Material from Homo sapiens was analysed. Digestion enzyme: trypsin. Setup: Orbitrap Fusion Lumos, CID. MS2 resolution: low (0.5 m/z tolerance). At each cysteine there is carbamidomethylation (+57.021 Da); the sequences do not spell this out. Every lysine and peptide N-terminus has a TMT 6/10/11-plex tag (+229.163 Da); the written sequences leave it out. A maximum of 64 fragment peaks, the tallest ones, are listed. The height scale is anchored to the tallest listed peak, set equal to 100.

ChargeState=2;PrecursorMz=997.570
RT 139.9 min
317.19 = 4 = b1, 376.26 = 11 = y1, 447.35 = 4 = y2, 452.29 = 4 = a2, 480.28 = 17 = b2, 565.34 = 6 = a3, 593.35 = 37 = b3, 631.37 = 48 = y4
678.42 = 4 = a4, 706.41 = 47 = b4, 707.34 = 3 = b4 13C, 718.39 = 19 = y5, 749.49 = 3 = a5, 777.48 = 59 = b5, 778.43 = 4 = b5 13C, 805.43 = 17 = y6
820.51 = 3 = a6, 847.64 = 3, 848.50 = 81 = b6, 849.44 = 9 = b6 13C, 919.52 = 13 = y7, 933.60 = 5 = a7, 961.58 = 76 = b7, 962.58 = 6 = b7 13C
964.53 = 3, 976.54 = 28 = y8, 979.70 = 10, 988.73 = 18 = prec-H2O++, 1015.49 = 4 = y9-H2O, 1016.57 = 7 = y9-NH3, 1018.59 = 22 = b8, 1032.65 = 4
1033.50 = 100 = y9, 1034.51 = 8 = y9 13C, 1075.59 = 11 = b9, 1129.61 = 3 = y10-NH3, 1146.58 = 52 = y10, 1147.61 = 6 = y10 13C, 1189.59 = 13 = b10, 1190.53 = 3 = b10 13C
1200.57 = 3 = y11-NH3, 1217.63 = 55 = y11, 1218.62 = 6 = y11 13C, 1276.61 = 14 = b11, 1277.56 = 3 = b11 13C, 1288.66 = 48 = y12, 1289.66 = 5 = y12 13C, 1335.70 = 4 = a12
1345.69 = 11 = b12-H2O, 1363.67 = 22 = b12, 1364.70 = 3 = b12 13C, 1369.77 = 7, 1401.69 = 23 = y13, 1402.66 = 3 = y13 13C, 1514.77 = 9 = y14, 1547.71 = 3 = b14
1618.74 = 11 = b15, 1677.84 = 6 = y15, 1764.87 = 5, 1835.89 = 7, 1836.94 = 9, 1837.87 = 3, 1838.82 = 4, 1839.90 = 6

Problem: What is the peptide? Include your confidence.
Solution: SYLLAALGGNSSPSAK (near certain)